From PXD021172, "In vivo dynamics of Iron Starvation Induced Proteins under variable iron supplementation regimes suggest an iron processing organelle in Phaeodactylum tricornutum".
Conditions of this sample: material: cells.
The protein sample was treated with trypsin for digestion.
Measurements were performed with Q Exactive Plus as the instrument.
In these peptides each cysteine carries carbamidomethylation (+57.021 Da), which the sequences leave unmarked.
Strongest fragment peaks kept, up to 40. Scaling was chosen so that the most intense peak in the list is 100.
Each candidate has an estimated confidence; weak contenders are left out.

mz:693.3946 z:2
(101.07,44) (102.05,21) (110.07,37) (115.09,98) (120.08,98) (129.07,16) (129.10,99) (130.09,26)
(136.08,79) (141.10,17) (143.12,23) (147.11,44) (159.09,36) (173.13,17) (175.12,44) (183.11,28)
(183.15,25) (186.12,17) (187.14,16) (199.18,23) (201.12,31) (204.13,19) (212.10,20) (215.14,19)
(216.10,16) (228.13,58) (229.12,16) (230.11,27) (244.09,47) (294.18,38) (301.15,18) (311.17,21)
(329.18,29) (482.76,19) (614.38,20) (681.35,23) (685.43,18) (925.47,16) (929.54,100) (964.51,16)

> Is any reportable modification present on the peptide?
The answer is no.

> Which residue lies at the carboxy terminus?
Residue: lysine (K).

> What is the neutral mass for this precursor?
1384.775 Da, which is the difference m/z − 1.00728 multiplied by 2.

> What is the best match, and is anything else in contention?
{"LNTQPFAGPTLVK": "very high, 99%"}

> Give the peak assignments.
y1 +K	147.11
y6	614.38
y7 +A	685.43
y9 +PF	929.54
b2 +LN	228.13
b3 +T	329.18
y1-H2O	129.10
y1-NH3	130.09
b3-H2O	311.17
imm(Q)	101.07
imm(F)	120.08

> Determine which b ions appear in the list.
b2 and b3.

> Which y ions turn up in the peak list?
y1, y6, y7 and y9.

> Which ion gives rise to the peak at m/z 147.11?
At m/z 147.11: y1, corresponding to the last residue (K), charge 1+.

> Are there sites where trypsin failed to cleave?
There are none.